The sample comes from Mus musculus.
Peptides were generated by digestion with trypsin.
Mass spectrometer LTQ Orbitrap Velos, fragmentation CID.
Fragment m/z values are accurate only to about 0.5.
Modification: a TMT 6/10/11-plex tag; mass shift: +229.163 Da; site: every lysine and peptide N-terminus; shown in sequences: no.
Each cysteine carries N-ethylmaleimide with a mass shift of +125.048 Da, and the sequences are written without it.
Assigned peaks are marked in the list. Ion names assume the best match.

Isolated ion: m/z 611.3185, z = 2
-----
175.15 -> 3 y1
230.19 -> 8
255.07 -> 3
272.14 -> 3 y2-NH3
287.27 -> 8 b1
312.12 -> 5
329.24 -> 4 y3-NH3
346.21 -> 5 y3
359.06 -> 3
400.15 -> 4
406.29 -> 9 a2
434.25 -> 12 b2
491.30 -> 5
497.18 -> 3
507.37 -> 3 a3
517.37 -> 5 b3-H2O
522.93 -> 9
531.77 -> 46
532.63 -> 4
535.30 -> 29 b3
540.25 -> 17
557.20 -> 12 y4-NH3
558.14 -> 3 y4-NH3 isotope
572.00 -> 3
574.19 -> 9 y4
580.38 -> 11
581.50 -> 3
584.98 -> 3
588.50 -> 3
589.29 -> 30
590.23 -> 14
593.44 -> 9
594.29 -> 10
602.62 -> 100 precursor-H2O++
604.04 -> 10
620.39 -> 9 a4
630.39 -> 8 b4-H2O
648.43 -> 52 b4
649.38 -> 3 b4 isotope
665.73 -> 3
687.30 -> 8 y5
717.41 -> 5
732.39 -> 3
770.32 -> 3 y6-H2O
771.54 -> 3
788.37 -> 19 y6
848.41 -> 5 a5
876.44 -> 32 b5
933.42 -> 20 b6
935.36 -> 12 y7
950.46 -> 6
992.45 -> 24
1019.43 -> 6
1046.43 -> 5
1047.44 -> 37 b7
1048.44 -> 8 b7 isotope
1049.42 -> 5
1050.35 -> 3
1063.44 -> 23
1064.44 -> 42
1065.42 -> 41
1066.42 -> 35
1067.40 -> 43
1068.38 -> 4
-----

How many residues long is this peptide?
It has 8 residues.

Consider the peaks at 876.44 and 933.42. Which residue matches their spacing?
A gap of 56.98 fits glycine (G), residue mass 57.02.

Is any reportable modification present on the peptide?
No modifications to list.

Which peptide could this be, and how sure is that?
GFTICGNR (confidence 99%)

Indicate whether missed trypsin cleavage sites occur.
Zero missed sites.